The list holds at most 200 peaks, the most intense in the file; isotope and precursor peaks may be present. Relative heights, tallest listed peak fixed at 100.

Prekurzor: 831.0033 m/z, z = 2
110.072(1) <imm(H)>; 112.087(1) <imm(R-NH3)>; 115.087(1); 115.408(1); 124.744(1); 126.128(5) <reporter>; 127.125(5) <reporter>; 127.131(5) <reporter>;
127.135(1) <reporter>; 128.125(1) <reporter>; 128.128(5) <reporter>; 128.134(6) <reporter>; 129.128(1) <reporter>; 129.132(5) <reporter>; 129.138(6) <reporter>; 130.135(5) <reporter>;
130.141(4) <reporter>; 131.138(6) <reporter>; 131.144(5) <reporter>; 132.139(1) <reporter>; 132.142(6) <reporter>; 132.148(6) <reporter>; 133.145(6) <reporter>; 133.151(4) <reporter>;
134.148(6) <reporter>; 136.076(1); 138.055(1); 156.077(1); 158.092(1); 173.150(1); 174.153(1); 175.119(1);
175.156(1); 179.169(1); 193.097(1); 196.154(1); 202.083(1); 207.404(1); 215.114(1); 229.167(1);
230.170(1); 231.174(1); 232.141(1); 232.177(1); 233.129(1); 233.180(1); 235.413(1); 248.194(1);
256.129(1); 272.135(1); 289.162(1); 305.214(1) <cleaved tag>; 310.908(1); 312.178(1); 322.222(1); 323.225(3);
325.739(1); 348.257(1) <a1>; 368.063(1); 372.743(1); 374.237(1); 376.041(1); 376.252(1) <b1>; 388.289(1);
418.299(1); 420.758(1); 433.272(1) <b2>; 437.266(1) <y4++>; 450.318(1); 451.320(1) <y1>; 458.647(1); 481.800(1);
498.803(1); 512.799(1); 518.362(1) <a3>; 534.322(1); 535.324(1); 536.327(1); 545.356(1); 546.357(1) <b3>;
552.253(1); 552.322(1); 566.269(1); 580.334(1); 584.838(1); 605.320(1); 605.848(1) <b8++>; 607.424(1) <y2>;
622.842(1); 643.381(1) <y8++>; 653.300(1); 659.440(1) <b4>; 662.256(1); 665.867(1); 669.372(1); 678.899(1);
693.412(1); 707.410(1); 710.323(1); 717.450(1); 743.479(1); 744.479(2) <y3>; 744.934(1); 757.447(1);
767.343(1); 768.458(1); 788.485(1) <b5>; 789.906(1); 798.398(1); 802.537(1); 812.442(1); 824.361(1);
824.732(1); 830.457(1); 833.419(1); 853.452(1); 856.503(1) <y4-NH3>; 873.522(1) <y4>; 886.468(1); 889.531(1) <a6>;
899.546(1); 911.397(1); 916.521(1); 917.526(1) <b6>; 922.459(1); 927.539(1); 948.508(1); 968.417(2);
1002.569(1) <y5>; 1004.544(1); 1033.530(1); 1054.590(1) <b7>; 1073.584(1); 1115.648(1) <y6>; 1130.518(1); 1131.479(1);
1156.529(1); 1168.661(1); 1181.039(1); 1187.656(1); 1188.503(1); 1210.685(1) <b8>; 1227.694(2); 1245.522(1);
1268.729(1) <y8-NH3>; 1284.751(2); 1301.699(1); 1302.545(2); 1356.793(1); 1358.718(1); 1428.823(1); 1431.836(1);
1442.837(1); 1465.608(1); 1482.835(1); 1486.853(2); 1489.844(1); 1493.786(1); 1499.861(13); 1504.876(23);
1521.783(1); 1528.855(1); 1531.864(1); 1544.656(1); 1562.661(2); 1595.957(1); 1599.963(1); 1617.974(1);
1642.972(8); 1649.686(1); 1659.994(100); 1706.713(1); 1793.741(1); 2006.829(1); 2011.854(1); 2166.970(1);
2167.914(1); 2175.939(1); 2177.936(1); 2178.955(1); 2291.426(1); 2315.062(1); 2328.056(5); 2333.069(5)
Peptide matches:
1) [+304.2071]-AGLLEEHRK[+304.2071] (strong)
Modified residues: a TMTpro tag on the N-terminus and a TMTpro tag on K9
Formula: C61[13C]14H127N17[15N]4O20
Monoisotopic mass: 1659.9917 Da
Protein: Multifunctional fusion protein (ALDH4A1, A0A9F3QT64)
Residues: 404-412
Organism: Python bivittatus
Stretches of unproven order: none

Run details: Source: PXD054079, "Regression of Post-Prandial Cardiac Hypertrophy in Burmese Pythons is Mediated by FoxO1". The sample is from Python bivittatus. Conditions of this sample: material: heart ventricle tissue; mixed: pooled feeding timepoints (TMT multiplex). Proteins were subjected to digestion with trypsin. The experiment used Q Exactive HF-X as its mass spectrometer. Charge deconvolution was applied to those fragments whose charge was readable.